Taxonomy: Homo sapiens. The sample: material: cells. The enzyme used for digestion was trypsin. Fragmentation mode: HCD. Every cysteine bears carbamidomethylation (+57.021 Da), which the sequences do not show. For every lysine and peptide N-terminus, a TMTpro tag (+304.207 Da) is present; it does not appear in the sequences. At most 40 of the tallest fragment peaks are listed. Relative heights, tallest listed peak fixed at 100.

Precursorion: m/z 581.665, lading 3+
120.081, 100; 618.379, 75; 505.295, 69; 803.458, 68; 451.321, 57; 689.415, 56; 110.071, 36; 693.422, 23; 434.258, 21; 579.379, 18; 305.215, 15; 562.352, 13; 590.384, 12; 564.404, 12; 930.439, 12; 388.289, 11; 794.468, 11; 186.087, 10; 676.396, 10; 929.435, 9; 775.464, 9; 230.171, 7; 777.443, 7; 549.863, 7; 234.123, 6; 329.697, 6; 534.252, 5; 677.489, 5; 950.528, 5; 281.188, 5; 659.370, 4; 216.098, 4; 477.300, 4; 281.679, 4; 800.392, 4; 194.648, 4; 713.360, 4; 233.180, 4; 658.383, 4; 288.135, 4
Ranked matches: {"NYMSEHLLK": "99%"}
Elemental formula: C66[13C]14H129N15[15N]4O21S; Monoisotopic mass: 1741.9682 Da; Precursor neutral mass: 1741.973 Da; Order not shown by the fragments: N1-M3
Marked peaks: 451.32 (y1), 564.40 (y2), 677.49 (y3), 713.36 (b3), 800.39 (b4), 929.44 (b5), 110.07 (immonium H), 305.22 (cleaved tag)